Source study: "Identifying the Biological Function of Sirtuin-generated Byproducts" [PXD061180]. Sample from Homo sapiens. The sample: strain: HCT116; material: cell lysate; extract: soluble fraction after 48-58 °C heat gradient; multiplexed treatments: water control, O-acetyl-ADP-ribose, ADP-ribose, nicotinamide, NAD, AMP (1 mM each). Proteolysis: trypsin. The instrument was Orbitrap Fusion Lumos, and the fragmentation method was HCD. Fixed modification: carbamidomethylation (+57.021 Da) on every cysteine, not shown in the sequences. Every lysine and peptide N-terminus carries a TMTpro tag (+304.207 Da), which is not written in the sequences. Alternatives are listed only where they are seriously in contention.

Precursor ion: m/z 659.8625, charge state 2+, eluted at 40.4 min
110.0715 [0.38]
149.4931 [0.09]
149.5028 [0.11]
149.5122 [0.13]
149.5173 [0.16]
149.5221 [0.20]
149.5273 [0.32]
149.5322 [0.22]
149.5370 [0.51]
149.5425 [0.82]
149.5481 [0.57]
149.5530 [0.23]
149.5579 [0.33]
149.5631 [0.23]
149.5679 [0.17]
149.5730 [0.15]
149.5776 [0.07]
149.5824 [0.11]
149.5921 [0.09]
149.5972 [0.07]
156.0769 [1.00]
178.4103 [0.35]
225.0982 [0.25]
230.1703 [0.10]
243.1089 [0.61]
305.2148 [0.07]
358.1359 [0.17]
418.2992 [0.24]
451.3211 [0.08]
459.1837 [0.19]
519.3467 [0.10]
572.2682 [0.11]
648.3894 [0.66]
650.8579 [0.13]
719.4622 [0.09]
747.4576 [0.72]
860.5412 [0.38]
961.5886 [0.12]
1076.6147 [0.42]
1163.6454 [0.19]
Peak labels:
mz,ion
156.0769,y1
747.4576,b4
648.3894,b3
243.1089,y2
1076.6147,b7
110.0715,imm. H
860.5412,b5
225.0982,y2-H2O
418.2992,b1
459.1837,y4
1163.6454,b8
358.1359,y3
650.8579,parent-H2O++
961.5886,b6
572.2682,y5
519.3467,b2
719.4622,a4
305.2148,whole tag
Leading candidate: LTEVLTDSH (prob. 99%)
Modifications: only the fixed ones | Precursor mass error: +0.3 ppm | Bond coverage: 8 of 8 | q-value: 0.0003 | From protein: Stalled ribosome sensor GCN1 (GCN1, Q92616) | Precursor neutral mass: 1317.710 Da | Peptide ends: one end was not made by the enzyme | Stretches of unproven order: none